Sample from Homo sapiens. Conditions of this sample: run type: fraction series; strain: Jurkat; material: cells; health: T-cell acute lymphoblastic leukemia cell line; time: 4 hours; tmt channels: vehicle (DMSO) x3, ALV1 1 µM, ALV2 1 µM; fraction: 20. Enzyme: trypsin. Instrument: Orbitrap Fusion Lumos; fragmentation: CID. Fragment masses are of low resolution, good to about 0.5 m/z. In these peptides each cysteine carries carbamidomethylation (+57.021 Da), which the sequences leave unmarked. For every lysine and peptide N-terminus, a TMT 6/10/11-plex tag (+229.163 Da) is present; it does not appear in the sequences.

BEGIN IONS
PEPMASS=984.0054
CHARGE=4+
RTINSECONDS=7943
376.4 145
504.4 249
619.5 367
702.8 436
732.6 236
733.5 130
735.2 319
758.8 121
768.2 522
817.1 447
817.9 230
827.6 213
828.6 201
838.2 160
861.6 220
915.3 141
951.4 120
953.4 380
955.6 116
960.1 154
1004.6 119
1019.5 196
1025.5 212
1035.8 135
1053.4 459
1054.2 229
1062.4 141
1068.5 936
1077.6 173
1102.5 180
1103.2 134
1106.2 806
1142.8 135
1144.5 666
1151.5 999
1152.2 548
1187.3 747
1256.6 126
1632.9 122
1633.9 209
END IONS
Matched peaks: nothing assigned
Top hit: none found
Observed mass: 3931.992 Da